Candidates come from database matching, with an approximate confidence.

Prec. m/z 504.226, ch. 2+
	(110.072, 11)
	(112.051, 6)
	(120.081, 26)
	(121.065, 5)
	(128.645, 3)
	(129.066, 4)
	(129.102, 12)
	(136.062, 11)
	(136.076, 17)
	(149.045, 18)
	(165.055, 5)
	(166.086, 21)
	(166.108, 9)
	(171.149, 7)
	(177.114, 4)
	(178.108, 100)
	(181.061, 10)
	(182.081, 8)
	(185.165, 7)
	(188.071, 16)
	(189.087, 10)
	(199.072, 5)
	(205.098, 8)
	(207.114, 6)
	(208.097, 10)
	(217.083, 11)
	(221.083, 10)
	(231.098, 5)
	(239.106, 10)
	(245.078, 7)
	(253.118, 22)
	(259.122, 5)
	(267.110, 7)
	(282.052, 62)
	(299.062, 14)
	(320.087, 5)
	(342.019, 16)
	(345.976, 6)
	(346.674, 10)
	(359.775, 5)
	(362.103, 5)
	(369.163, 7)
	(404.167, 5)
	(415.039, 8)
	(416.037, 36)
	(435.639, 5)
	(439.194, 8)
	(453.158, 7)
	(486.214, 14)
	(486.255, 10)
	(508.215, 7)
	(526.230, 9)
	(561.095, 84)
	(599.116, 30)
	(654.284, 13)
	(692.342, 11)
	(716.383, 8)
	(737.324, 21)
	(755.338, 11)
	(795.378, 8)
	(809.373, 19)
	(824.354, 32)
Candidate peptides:
  HETASQTSF (confidence 99%)
Molecular formula: C42H62N12O17; Monoisotopic mass: 1006.4356 Da; Bond coverage: 6 of 8; Protein match: Golgin subfamily B member 1 (GOLGB1, Q14789); Location: 446-454; Protein's organism: Homo sapiens; Stretches of unproven order: H1-E2, T3-A4
Identified fragments: 110.072 (H immonium), 120.081 (F immonium), 166.086 (y1), 253.118 (y2), 267.110 (b2), 369.163 (b7-H2O 2+), 439.194 (b4), 508.215 (b5-H2O), 526.230 (b5), 654.284 (b6), 737.324 (b7-H2O), 755.338 (b7), 824.354 (b8-H2O)

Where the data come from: Species sampled: Homo sapiens. Recorded for this sample: material: primary tumor tissue (large intestine); clinical group: colorectal adenocarcinoma; extract: HLA class I peptides (W6/32 immunoprecipitation). Note that the peptides were measured with no protease digestion. Instrument = Orbitrap Ascend.